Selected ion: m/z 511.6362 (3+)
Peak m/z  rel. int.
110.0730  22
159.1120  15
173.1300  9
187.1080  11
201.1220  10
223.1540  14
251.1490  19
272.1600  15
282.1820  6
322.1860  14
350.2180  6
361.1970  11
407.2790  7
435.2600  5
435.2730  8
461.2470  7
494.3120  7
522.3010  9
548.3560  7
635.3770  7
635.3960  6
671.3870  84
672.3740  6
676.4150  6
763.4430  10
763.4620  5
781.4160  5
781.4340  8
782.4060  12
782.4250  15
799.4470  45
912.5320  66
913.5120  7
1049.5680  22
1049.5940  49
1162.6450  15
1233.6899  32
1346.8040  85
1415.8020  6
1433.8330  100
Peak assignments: imm(H) (110.0730), a2 (159.1120), SL-CO internal (173.1300), b2 (187.1080), SL internal (201.1220), LH-CO internal (223.1540), LH internal (251.1490), SLA internal (272.1600), b3-H2O (282.1820), ALH internal (322.1860), LALH internal (435.2730), y5 (461.2470), y7 (671.3870), y8-H2O (781.4340), y8-NH3 (782.4250), y8 (799.4470), y9 (912.5320), y10 (1049.5940), y12 (1233.6899), y13 (1346.8040), y14-H2O (1415.8020), y14 (1433.8330)
Possible sequences:
- VSLALHLQPLRSAAG (secure, 99%)
Backbone bonds with an ion: 8 of 14
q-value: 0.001
From protein: Tumor necrosis factor ligand superfamily member 9 (TNFSF9, P41273)
Location: 161-175
Organism: Homo sapiens
Measured neutral mass: 1531.887 Da

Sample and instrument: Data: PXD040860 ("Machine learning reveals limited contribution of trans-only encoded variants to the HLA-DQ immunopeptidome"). The origin of the sample is Homo sapiens. Experimental condition: run type: fraction series; strain: IHW09100; material: HLA-homozygous B lymphoblastoid cells; medium: RPMI with 15% fetal bovine serum and sodium pyruvate; extract: HLA-DQ-bound peptides (SPVL3 antibody affinity eluate); fraction: RP-HPLC fraction 22. Was there a digestion step? No, the peptides were measured without protease treatment. Spectra from TripleTOF 5600.